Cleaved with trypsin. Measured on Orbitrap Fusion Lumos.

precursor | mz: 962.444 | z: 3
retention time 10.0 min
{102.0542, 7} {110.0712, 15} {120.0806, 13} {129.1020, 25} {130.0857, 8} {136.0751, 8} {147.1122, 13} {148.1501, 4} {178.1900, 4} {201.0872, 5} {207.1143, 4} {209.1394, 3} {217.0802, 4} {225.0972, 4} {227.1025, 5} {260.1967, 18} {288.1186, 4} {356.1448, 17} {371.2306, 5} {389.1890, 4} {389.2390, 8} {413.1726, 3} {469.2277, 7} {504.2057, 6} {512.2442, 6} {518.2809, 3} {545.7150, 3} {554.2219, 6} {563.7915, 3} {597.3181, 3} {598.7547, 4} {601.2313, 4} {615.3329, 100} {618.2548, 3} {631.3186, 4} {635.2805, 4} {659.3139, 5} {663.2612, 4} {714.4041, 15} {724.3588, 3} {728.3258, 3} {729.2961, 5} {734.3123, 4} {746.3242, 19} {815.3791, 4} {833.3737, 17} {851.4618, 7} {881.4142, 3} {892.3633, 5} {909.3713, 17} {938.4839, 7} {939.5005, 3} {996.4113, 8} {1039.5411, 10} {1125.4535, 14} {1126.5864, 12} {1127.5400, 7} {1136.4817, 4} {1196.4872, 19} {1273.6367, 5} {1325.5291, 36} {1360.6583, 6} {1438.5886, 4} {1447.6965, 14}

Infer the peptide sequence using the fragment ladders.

The precursor's neutral mass is 2884.310 Da, given m/z 962.444 and charge 3+.

y ions in order from the C-terminus, measured from water plus a proton (19.018):
y1 147.1122: +128.0944 = K
y2 260.1967: +113.0845 = L/I
y3 389.2390: +129.0423 = E
y4 518.2809: +129.0419 = E
y5 615.3329: +97.0520 = P
y6 714.4041: +99.0712 = V
y7 851.4618: +137.0577 = H
y8 938.4839: +87.0221 = S
y9 1039.5411: +101.0572 = T
y10 1126.5864: +87.0453 = S
y11 1273.6367: +147.0503 = F
y12 1360.6583: +87.0216 = S
y13 1447.6965: +87.0382 = S
Last y ion to MH+: 1437.62 = an open gap

b series, reading in from the N-terminus, initial value a proton (1.007):
b? 389.1890: +388.1817 = an open gap
b? 504.2057: +115.0167 = D
b? 618.2548: +114.0491 = N
b? 746.3242: +128.0694 = Q
b? 909.3713: +163.0471 = Y
b? 996.4113: +87.0400 = S
b? 1125.4535: +129.0422 = E
b? 1196.4872: +71.0337 = A
b? 1325.5291: +129.0419 = E

Given the precursor mass, the b ion at 1325.5291 and the y ion at 1447.6965 break bonds that are 113.10 apart: L/I

That gives [gap 388.1817]DNQYSEAELSSFSTSHVPEELK; these steps do not settle the rest. Leu and Ile weigh the same, so both are written L.

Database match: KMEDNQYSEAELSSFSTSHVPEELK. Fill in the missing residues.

388.1817: KME, 388.178 by calculation
Peptide mass: 2884.307 Da (calculated).

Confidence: almost certain, 99%
Interpreted peaks: y5 (615.3329); b11 (1325.5291); y1-18 (129.1020); b10 (1196.4872); b6 (746.3242); y2 (260.1967); b7 (909.3713); internal-PEE (356.1448); y6 (714.4041); imm(H) (110.0712); y13 (1447.6965); b9 (1125.4535); y1 (147.1122); imm(F) (120.0806); y10 (1126.5864); y9 (1039.5411); y1-17 (130.0857); b8 (996.4113); y3 (389.2390); imm(Y) (136.0751); imm(E) (102.0542); internal-PEEL (469.2277); y8 (938.4839); y7 (851.4618); b9-18^2+ (554.2219); y12 (1360.6583); b4 (504.2057); internal-EA (201.0872); y11 (1273.6367); y3-18 (371.2306); b7-17 (892.3633); internal-PE (227.1025); b6-17 (729.2961); b3 (389.1890); b12 (1438.5886); b5-17 (601.2313); b10^2+ (598.7547); internal-SH (225.0972); internal-SEA (288.1186); b11^2+ (663.2612); internal-SE (217.0802); y13^2+ (724.3588); y4 (518.2809); y10^2+ (563.7915); b5 (618.2548); y5-18 (597.3181)